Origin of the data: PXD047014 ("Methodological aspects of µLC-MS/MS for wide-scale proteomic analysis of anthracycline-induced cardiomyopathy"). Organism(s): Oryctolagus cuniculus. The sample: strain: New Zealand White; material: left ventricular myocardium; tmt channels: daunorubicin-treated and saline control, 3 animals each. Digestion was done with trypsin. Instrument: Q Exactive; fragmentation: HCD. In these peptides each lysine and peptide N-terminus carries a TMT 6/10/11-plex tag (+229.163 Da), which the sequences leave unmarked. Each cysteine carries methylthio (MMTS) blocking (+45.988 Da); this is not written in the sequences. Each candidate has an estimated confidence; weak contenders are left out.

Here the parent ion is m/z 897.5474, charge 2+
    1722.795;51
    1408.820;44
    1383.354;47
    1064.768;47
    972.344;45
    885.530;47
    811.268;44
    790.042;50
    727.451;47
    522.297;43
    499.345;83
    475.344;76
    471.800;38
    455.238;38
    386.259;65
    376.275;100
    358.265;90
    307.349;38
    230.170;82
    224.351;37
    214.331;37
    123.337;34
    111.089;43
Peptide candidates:
1. GVLVESAYSAIVK (confidence 0.99)
PTMs: only the fixed ones; Molecular formula: C77[13C]8H142N16[15N]2O23; Monoisotopic mass: 1793.0704 Da; Error: +5.5 ppm; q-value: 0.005; Source protein: Serine/threonine-protein phosphatase 2A 56 kDa regulatory subunit (PPP2R5A, U3KMB2); Protein positions: 120-132; Species: Oryctolagus cuniculus; Precursor neutral mass: 1793.080 Da
Peak annotations: {"cleaved tag": 230.170, "a2": 358.265, "y1": 376.275, "b2": 386.259, "y2": 475.344, "b3": 499.345, "b5": 727.451, "b7": 885.530, "y11": 1408.820}